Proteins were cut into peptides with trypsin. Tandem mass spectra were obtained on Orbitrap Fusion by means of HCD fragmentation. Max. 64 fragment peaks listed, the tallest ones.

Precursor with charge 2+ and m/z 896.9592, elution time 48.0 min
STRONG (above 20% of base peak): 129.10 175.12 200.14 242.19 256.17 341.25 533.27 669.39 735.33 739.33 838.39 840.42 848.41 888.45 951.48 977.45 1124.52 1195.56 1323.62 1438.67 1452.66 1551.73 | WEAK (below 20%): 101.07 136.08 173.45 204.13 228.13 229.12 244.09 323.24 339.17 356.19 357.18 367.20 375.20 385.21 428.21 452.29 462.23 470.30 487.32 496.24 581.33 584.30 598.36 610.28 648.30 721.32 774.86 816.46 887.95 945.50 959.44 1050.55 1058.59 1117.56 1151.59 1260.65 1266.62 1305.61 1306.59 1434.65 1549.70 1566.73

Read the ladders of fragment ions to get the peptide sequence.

The precursor ion at m/z 896.9592 carries charge 2+, so its neutral mass is 1791.904 Da.

y series | from C-terminus | start H2O + H+ (19.018):
y1 175.12: +156.10 = R
y3 375.20: +200.08 = a gap that could be A + E
y4 462.23: +87.03 = S
y5 533.27: +71.04 = A
y6 648.30: +115.03 = D
y7 735.33: +87.03 = S
y8 848.41: +113.08 = L/I
y9 977.45: +129.04 = E
y10 1124.52: +147.07 = F
y11 1195.56: +71.04 = A
y12 1323.62: +128.06 = Q
y13 1452.66: +129.04 = E
y14 1551.73: +99.07 = V
Gap from the last y ion to MH+: 241.18 = a gap that could be K + L/I

b series, read from the N-terminus, starting from a proton (1.007):
b2 242.19: +241.18 = a gap that could be K + L/I
b3 341.25: +99.06 = V
b4 470.30: +129.05 = E
b5 598.36: +128.06 = Q
b6 669.39: +71.03 = A
b7 816.46: +147.07 = F
b8 945.50: +129.04 = E
b9 1058.59: +113.09 = L/I
b11 1260.65: +202.06 = a gap that could be A + M, or D + S

Sequence with mass gaps: {241.18}VEQAFELSDAS{200.08}R. I and L are not distinguished.

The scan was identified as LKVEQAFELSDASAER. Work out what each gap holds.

LK weighs 241.179, for the gap of 241.18.
AE weighs 200.080, for the gap of 200.08.
Whole peptide: calculated 1791.900 Da, measured 1791.904.

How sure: near certain, 99%
Identified fragments: 1124.52 (y10) | 1195.56 (y11) | 1452.66 (y13) | 242.19 (b2) | 977.45 (y9) | 1551.73 (y14) | 735.33 (y7) | 1323.62 (y12) | 533.27 (y5) | 848.41 (y8) | 341.25 (b3) | 840.42 (y15^2+) | 669.39 (b6) | 175.12 (y1) | 888.45 (precursor-NH3^2+) | 470.30 (b4) | 887.95 (precursor-H2O^2+) | 648.30 (y6) | 598.36 (b5) | 1306.59 (y12-NH3) | 357.18 (internal VEQ) | 945.50 (b8) | 816.46 (b7) | 323.24 (b3-H2O) | 1058.59 (b9) | 462.23 (y4) | 428.21 (internal VEQA) | 1260.65 (b11) | 1434.65 (y13-H2O) | 229.12 (internal VE) | 375.20 (y3) | 581.33 (b5-NH3) | 452.29 (b4-H2O) | 339.17 (internal VEQ-H2O) | 101.07 (immonium Q) | 1305.61 (y12-H2O) | 959.44 (y9-H2O)